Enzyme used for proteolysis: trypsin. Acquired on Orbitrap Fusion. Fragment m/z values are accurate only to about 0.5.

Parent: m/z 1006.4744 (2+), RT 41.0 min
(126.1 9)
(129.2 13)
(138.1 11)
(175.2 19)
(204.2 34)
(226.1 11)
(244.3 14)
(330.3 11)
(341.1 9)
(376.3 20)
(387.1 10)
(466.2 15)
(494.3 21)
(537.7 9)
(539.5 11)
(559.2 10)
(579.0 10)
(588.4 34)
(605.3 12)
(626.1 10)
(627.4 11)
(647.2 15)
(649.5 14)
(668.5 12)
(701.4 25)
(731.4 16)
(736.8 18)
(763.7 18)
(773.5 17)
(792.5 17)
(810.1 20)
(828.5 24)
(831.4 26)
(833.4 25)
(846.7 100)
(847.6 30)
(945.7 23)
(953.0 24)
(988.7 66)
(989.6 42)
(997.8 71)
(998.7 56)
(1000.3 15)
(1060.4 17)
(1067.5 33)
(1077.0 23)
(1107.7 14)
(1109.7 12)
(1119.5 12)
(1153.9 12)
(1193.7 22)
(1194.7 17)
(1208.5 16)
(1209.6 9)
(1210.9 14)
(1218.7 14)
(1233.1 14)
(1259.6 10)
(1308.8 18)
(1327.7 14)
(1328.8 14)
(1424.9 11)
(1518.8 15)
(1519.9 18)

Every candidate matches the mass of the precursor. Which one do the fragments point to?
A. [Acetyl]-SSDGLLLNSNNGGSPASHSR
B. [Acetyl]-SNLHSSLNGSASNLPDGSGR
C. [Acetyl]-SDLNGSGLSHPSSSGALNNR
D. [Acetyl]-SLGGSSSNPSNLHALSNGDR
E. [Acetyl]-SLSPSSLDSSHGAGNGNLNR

B, that is, [Acetyl]-SNLHSSLNGSASNLPDGSGR.

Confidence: high, 99%
Assigned peaks: 175.2 = y1 +R, 376.3 = y4 +GSG, 588.4 = y6 +PD, 701.4 = y7 +L, 1518.8 = y16, 828.5 = y17^2 +H, 244.3 = b2 +[Acetyl]-SN, 494.3 = b4 +LH, 668.5 = b6 +SS, 1424.9 = b14, 1327.7 = y14-NH3, 226.1 = b2-H2O, 997.8 = parent-H2O^2, 1328.8 = y14-NH3 M+1